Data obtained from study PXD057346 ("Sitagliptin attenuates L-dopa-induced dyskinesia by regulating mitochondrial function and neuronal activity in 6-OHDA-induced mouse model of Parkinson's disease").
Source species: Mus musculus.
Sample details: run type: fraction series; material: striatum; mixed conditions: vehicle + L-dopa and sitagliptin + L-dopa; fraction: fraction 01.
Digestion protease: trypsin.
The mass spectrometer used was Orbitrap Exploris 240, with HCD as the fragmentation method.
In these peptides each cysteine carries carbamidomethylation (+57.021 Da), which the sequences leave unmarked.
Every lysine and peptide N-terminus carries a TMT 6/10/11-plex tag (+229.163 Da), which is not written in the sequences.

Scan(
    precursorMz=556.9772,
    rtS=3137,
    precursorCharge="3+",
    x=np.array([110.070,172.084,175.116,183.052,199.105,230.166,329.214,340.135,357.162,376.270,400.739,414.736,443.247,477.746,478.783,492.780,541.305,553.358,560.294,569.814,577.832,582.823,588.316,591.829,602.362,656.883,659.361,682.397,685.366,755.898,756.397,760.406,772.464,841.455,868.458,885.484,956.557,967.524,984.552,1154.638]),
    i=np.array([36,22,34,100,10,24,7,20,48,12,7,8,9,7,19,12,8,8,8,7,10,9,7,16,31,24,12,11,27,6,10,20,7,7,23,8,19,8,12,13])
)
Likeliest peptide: S[-18.0106]FGGVTHGLPEK
Est. probability: 85%
Modified residues: dehydration on S1; Molecular formula: C71[13C]8H123N17[15N]2O20; Calculated mass: 1667.9401 Da; Source protein: Very long-chain specific acyl-CoA dehydrogenase, mitochondrial (Acadvl, P50544); Organism: Mus musculus; Neutral mass: 1667.910 Da; Residues the ladder does not order: S1-G4, P10-E11
Fragment ions:
mz,ion
110.07,imm. H
230.17,cleaved tag
376.27,y1
477.75,b8^2+
560.29,b4
602.36,y3
659.36,b5
760.41,b6
772.46,y5